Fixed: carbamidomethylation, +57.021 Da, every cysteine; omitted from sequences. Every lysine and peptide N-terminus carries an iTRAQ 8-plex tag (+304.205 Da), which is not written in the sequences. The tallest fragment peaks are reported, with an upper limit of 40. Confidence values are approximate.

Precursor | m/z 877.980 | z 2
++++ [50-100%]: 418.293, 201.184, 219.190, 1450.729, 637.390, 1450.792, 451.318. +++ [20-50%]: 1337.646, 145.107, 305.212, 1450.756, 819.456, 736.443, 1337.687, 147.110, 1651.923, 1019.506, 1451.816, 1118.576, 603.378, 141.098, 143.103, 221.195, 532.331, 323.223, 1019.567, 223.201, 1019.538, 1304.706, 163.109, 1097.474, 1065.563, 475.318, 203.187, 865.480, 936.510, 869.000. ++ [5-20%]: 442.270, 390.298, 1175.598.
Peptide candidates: {"IGGASEAEVGEK": "confident"}
Mods: only the fixed ones
Molecular formula: C61[13C]14H127N19[15N]2O26
Calculated monoisotopic mass: 1753.9672 Da
Share of listed intensity explained: 40%
Bonds covered: 11 of 11
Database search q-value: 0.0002
Identified fragments: intact tag 305.212, a1 390.298, b1 418.293, y1 451.318, b2 475.318, b3 532.331, b4 603.378, y3 637.390, y4 736.443, b6 819.456, y5 865.480, precursor-H2O 2+ 869.000, b8 1019.538, y7 1065.563, b10 1175.598, y11 1337.687

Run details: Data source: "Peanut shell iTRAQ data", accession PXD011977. Sample organism: Arachis hypogaea. Proteomic identification and quantitation of peanut shells under different treatment conditions. Samples were iTRAQ-labelled, pooled into two multiplexed sets, and each set was separated into high-pH reversed-phase fractions analysed by LC-MS/MS. Conditions of this sample: run type: fraction series; material: shell; extract: high-pH reversed-phase peptide fraction; itraq channels: mixed treatment conditions. Proteins were digested with trypsin. The measurements were made on TripleTOF 5600.